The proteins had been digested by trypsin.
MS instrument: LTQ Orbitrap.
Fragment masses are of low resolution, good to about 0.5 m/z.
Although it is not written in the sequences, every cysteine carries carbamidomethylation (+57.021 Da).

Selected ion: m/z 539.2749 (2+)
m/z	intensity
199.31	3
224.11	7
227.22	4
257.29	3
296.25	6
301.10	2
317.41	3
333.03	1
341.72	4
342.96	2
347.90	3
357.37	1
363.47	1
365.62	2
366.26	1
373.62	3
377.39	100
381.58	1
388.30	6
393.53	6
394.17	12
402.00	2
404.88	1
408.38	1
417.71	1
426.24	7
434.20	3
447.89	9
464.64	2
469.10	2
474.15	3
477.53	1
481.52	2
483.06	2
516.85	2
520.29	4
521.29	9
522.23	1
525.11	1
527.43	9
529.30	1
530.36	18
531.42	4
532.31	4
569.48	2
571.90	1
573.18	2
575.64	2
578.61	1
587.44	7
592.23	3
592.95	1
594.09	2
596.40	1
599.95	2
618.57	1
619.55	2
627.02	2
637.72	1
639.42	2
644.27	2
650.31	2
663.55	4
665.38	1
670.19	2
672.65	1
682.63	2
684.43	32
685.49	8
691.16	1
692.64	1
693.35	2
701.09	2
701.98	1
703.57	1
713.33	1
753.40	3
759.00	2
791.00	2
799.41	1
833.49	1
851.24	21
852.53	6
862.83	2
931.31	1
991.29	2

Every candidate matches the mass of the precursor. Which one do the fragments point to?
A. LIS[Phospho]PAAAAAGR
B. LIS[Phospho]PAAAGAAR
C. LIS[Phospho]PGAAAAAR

(C)
b and y ions matched in the spectrum: 8 for A, 9 for B and 12 for C.

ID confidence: confident
Labelled peaks:
a2: 199.31
b2: 227.22
b3-98: 296.25
y9-98^2: 377.39
y4: 388.30
b3: 394.17
y9^2: 426.24
a5: 520.29
b6-98: 521.29
b6-98 iso1: 522.23
y7: 587.44
b8-98: 663.55
y8: 684.43
y8 iso1: 685.49
y9-98: 753.40
y9: 851.24